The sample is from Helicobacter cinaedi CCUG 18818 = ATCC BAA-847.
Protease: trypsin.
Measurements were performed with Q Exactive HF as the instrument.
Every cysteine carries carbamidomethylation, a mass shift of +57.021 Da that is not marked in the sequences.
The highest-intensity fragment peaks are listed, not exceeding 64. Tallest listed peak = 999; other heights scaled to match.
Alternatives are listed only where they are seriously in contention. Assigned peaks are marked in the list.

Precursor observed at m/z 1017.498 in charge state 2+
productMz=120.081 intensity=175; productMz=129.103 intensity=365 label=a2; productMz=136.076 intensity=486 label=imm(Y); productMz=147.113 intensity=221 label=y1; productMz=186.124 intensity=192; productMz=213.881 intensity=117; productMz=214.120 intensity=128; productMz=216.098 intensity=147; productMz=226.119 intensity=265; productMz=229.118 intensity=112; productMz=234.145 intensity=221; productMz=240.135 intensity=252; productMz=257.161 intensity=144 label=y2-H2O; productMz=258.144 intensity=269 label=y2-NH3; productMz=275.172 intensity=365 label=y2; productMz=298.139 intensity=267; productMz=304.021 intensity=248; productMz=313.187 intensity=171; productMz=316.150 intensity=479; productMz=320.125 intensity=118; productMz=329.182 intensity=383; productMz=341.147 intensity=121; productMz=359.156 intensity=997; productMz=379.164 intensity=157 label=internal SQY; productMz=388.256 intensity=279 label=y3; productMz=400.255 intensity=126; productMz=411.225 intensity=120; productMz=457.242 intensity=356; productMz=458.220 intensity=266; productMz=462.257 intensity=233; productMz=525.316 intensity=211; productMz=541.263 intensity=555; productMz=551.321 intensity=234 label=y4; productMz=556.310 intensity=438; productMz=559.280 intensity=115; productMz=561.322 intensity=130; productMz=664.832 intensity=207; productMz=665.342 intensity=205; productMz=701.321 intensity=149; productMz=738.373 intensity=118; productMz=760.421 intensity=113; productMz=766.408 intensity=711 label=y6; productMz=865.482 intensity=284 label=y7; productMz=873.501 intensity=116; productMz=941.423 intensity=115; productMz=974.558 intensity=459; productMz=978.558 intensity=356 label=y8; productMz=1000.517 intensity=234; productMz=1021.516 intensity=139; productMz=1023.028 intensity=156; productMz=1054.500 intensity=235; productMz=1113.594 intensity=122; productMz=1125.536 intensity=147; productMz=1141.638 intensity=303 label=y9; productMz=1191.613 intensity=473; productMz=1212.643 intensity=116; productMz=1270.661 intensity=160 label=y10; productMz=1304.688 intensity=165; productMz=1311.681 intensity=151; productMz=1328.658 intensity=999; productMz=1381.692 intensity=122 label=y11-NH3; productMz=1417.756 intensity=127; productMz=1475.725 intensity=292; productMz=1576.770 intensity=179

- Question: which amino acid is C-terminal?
  Lysine (K)

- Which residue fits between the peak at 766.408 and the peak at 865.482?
  Measured gap 99.074 versus residue mass 99.068: a match to valine (V).

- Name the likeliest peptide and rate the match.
  VGYDSNQEYLVSQYLQK [very high]

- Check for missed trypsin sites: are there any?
  No missed sites.

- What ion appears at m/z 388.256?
  The annotation at m/z 388.256 is y3, which stands for the last 3 residues (LQK), charge 1+.

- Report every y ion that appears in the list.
  y1, y2, y3, y4, y6, y7, y8, y9 and y10.

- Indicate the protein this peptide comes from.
  Cytochrome C-type haem-binding periplasmic protein (HCBAA847_2133, A0AAI8MQ14), residues 172 to 188; it is shared, with other genes numbering 1.